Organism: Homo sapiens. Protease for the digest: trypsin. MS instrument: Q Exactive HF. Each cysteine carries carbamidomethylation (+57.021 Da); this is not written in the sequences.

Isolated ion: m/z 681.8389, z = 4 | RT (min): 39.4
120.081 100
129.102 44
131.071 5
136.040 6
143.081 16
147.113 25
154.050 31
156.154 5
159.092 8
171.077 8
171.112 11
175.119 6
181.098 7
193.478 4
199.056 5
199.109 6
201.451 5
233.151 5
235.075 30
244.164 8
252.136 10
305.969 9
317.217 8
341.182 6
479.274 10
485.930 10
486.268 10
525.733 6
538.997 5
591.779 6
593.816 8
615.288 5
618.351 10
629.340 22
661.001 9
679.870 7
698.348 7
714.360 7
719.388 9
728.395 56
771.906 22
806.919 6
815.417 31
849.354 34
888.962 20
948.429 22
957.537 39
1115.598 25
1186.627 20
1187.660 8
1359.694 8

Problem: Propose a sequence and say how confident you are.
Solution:
* SM[+15.9949]WEKGNVFSSPTAAGTPNKETAGLK (0.99)

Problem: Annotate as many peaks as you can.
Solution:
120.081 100 imm. F
129.102 44 y1-H2O
131.071 5 ?
136.040 6 ?
143.081 16 internal-AA
147.113 25 y1
154.050 31 ?
156.154 5 ?
159.092 8 imm. W
171.077 8 b2-CH4SO
171.112 11 internal-GL
175.119 6 ?
181.098 7 internal-PT-H2O
193.478 4 ?
199.056 5 ?
199.109 6 internal-PT
201.451 5 ?
233.151 5 ?
235.075 30 b2
244.164 8 ?
252.136 10 ?
305.969 9 ?
317.217 8 y3
341.182 6 internal-PTAA
479.274 10 y9++
485.930 10 y15+++
486.268 10 y15+++ M+1
525.733 6 ?
538.997 5 ?
591.779 6 ?
593.816 8 y12++
615.288 5 ?
618.351 10 y6
629.340 22 y13++
661.001 9 ?
679.870 7 y14++
698.348 7 ?
714.360 7 ?
719.388 9 y15-H2O++
728.395 56 y15++
771.906 22 y16++
806.919 6 y17-NH3++
815.417 31 y17++
849.354 34 b7
888.962 20 y18++
948.429 22 b8
957.537 39 y9
1115.598 25 y11
1186.627 20 y12
1187.660 8 ?
1359.694 8 ?

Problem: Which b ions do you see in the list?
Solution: b2, b7 and b8.